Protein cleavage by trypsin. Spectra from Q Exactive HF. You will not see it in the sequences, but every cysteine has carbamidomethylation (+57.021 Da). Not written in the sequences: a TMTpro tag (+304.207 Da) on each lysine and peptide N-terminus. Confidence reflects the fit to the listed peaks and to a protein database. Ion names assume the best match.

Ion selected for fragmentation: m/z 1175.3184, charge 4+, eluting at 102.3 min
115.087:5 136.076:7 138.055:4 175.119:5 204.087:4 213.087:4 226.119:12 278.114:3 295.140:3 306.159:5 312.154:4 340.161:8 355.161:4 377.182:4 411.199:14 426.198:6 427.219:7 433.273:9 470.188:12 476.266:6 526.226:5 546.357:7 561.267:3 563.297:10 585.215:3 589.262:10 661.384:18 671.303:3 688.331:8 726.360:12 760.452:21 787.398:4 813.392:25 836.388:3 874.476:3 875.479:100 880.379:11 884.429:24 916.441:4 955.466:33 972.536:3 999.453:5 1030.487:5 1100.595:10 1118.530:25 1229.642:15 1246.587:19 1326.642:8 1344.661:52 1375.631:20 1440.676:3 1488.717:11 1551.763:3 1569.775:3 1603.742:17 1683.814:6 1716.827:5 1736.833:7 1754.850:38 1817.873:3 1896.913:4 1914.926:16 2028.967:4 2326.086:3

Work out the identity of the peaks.
175.119 (y1); 306.159 (y2); 476.266 (y4); 563.297 (y5); 726.360 (y6); 813.392 (y7); 884.429 (y8); 955.466 (y9); 1118.530 (y10); 1246.587 (y11); 1375.631 (y12); 1488.717 (y13); 1603.742 (y14); 1716.827 (y15); 1817.873 (y16); 1914.926 (y17); 2028.967 (y18); 433.273 (b1); 546.357 (b2); 661.384 (b3); 760.452 (b4); 875.479 (b5); 972.536 (b6); 1100.595 (b7); 1229.642 (b8); 1344.661 (b9); 1569.775 (b11); 1683.814 (b12); 1754.850 (b13); 1896.913 (y17-H2O); 1326.642 (b9-H2O); 1551.763 (b11-H2O); 1736.833 (b13-H2O); 2326.086 (b18-NH3); 213.087 (int. DP); 226.119 (int. PQ); 278.114 (int. NY); 312.154 (int. VDP); 340.161 (int. PQN); 355.161 (int. PQE); 377.182 (int. VNY); 411.199 (int. PQNA); 426.198 (int. PDVN); 427.219 (int. PTLD); 470.188 (int. DPQE); 589.262 (int. PDVNY); 688.331 (int. PDVNYV); 136.076 (imm. Y)

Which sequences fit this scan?
1. QIDVDPQEDPQNAPDVNYVVENPTLDLEQYAASYSGLMR, probability 0.99

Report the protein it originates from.
COP9 signalosome complex subunit 1 (Gps1, P97834), residues 2 to 40.

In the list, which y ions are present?
y1, y2, y4, y5, y6, y7, y8, y9, y10, y11, y12, y13, y14, y15, y16, y17 and y18.

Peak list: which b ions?
b1, b2, b3, b4, b5, b6, b7, b8, b9, b11, b12 and b13.

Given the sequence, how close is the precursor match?
Calculated m/z: 1175.3174; error: +0.9 ppm.